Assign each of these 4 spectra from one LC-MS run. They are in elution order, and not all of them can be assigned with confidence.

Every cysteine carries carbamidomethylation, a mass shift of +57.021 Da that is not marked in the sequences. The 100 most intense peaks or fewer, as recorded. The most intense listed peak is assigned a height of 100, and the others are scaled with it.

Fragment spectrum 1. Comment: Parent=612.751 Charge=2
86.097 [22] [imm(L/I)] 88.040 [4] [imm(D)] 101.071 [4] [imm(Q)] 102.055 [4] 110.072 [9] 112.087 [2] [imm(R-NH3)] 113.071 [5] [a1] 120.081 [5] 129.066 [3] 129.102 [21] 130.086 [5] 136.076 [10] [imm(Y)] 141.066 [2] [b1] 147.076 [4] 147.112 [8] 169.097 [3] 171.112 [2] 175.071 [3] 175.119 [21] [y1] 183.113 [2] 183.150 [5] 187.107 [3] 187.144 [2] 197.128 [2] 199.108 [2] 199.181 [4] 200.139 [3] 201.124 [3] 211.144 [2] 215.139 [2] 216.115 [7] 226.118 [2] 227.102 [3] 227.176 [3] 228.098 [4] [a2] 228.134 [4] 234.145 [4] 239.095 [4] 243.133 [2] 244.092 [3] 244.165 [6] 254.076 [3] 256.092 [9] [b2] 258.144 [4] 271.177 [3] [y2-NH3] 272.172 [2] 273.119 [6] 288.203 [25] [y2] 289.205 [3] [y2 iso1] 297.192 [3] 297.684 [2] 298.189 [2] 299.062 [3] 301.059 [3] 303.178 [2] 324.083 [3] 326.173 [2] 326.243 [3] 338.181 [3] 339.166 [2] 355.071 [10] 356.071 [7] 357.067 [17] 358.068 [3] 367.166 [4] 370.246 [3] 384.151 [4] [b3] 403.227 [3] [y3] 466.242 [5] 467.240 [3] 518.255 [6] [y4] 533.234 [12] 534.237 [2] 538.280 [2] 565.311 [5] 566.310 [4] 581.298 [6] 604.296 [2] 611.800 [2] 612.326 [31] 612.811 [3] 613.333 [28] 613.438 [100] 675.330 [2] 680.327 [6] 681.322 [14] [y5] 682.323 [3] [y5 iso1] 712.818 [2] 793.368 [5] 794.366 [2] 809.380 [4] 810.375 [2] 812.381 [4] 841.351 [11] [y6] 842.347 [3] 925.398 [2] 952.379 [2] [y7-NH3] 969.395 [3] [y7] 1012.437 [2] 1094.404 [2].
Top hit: [Delta:H(2)C(2)]-NDQCYDDIR, fairly high

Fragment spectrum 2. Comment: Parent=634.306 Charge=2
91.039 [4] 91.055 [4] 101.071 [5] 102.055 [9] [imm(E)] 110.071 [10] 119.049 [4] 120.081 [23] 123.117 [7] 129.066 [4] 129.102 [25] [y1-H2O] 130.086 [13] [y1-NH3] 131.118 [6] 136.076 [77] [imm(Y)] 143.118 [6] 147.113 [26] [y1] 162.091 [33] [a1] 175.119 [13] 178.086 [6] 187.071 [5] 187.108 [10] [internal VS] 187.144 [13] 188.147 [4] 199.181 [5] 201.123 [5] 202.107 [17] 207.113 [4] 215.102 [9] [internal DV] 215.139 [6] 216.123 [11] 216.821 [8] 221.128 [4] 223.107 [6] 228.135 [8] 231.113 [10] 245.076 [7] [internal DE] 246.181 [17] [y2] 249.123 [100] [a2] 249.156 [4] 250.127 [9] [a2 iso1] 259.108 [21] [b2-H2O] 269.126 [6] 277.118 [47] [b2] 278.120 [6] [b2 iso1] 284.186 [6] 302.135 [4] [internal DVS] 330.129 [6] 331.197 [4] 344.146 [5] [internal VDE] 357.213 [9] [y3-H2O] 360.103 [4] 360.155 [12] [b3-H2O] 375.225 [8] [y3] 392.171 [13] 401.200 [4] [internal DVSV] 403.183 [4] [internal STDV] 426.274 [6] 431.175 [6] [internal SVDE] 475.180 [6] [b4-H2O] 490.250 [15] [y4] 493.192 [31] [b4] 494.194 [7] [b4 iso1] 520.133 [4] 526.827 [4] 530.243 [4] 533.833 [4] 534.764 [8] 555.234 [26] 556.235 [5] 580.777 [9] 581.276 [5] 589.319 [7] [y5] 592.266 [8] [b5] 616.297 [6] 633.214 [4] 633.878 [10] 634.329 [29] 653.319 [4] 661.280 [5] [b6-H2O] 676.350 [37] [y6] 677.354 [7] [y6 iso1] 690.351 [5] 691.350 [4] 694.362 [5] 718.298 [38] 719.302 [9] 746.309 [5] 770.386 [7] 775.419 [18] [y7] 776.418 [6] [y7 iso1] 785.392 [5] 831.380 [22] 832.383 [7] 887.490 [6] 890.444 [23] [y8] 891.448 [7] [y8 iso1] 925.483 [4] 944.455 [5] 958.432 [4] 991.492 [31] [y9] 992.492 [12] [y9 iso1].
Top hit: [Delta:H(2)C(2)]-YSTDVSVDEVK, fairly high

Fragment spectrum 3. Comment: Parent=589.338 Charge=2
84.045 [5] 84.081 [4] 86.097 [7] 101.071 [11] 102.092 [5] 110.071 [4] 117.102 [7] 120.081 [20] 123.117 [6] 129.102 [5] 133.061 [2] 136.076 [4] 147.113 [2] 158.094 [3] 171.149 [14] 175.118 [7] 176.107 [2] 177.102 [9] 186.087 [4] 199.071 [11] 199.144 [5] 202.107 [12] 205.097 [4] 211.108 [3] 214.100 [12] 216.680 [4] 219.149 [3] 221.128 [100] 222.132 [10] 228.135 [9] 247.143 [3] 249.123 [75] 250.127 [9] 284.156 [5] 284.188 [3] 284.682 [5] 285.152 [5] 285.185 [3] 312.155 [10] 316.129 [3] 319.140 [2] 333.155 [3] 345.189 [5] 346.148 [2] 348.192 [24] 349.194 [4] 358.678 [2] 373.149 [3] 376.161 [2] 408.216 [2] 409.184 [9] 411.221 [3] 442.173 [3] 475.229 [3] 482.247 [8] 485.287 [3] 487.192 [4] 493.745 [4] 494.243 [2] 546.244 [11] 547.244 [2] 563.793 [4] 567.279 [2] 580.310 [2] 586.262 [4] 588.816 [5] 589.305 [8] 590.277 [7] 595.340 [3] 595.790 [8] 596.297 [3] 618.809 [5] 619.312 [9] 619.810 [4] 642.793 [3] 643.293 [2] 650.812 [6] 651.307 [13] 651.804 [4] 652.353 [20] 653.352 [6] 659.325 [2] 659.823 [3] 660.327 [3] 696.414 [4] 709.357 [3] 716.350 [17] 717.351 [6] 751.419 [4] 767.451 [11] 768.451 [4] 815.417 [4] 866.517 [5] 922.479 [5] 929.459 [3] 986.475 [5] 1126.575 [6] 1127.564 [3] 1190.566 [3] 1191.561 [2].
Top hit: no reliable match

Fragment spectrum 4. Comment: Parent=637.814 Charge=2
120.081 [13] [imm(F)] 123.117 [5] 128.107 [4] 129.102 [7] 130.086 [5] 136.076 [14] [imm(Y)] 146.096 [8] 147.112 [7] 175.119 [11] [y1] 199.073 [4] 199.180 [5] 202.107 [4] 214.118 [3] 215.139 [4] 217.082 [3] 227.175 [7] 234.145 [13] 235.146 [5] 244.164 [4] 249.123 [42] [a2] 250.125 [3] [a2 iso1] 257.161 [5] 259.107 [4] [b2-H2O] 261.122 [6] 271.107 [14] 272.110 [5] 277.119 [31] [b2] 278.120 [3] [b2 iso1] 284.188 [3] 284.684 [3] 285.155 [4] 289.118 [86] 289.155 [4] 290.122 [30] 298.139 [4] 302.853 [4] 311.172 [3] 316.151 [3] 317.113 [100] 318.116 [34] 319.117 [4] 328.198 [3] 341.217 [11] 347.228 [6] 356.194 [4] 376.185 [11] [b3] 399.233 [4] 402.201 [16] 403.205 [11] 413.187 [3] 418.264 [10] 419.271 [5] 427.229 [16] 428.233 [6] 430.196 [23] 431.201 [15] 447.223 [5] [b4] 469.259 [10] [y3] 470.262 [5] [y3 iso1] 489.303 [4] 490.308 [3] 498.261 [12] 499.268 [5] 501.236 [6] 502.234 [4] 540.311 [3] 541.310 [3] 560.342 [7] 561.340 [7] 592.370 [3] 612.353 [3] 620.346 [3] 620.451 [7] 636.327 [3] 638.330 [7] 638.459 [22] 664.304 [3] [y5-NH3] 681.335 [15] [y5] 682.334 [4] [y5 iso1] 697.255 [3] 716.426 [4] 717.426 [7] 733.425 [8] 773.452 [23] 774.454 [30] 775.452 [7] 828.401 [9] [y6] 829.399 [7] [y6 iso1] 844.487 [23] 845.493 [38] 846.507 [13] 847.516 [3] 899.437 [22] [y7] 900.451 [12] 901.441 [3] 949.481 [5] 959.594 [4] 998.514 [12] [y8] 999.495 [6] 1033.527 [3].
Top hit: [Acetyl]-AYVAFPDFFR, medium

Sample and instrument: This sample is of Mus musculus origin. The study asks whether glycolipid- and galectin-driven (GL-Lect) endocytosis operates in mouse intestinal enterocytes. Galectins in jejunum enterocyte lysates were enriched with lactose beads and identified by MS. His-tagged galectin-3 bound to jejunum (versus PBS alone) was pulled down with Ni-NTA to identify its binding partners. Enzymatic digestion was performed using trypsin. The method of fragmentation was HCD.